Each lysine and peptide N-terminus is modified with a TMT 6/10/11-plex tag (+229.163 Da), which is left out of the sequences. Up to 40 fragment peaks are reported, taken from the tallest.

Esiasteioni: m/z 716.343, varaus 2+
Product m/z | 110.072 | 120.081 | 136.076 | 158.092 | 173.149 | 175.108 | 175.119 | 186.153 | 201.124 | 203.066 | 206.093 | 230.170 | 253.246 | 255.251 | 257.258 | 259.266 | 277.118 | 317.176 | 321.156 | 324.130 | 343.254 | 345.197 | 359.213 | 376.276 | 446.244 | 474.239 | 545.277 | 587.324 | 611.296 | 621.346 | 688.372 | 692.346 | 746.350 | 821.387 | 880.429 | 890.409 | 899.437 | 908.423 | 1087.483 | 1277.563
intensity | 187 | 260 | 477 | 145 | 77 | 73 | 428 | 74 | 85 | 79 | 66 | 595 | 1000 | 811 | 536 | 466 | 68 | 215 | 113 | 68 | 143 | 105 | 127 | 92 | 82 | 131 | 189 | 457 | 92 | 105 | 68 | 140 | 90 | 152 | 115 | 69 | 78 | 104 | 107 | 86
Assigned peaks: 175.12 [y1], 611.30 [y4], 1087.48 [y8], 345.20 [b1], 474.24 [b2], 545.28 [b3], 692.35 [b4], 821.39 [b5], 908.42 [b6], 158.09 [y1-NH3], 321.16 [y2-NH3], 890.41 [b6-H2O], 446.24 [a2], 880.43 [a6], 120.08 [immonium F], 136.08 [immonium Y], 230.17 [cleaved tag]
Ranked matches: {"DEAFESWYR": "99%"}
PTMs: only the fixed ones
Elemental formula: C63[13C]4H91N14[15N]O20
Theoretical neutral mass: 1430.6669 Da
Source protein: Methylenetetrahydrofolate reductase (KIW84_063214, A0A9D5A4J3)
Residues: 542-550
Species: Pisum sativum
Measured neutral mass: 1430.671 Da
Stretches of unproven order: W7-Y8

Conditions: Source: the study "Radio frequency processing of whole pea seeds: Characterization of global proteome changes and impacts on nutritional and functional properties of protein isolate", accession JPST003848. The sample comes from Lathyrus oleraceus subsp. oleraceus. The sample: material: seed protein isolate. The protease here was trypsin. The instrument used was Q Exactive.